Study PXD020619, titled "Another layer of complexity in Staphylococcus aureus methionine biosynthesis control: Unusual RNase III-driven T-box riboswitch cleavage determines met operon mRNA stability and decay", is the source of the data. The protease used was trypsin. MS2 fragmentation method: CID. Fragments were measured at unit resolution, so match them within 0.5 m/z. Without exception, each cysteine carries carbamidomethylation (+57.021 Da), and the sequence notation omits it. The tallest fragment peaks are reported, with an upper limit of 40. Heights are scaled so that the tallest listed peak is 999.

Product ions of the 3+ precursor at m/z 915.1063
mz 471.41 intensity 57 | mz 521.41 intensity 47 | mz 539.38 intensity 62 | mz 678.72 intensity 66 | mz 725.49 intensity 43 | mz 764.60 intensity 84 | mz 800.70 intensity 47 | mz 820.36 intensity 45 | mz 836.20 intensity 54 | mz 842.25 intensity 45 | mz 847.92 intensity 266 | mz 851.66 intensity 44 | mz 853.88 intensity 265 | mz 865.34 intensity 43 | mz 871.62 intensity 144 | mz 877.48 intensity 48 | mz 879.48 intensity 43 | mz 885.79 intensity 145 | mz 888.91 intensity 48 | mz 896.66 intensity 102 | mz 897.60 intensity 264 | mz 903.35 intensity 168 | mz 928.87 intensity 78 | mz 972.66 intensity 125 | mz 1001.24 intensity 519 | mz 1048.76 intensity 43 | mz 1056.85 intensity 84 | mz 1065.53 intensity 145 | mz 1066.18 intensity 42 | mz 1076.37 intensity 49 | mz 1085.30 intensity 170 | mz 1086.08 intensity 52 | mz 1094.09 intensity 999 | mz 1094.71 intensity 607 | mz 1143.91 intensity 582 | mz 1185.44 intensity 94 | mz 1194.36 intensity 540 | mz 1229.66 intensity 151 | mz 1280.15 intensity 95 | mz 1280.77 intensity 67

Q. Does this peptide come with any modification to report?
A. No.

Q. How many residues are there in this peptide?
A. A total of 27 residues.

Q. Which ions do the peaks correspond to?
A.
764.60 → y14(2+)
928.87 → y17(2+) +SNQ
972.66 → y18(2+) +S
1001.24 → y19(2+) +G
1065.53 → y20(2+) +E
1094.09 → y21(2+) +G
1143.91 → y22(2+) +V
1194.36 → y23(2+) +T
1229.66 → y24(2+) +A
1280.15 → y25(2+) +T
853.88 → y25(3+)
847.92 → y25-H2O(3+)
871.62 → y26-H2O(3+)
539.38 → b6-H2O
725.49 → b8-H2O
885.79 → y16(2+) or y8
1056.85 → y20-H2O(2+) or y20-NH3(2+)
1085.30 → y21-H2O(2+) or y21-NH3(2+)
1185.44 → y23-H2O(2+) or y23-NH3(2+)

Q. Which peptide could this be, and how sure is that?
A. IATATVGEGSSNQGDFHEGLNFAGVHK (99%)

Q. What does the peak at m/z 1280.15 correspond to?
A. What appears at m/z 1280.15 is y25(2+), namely the last 25 residues (TATVGEGSSNQGDFHEGLNFAGVHK), charge 2+.

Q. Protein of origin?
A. 2-oxoisovalerate dehydrogenase subunit alpha (NWMN_1423, A0A0H3K8A9), residues 144 to 170.

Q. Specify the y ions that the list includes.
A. y14, y17, y18, y19, y20, y21, y22, y23, y24 and y25.

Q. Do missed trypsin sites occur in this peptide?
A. No site was missed.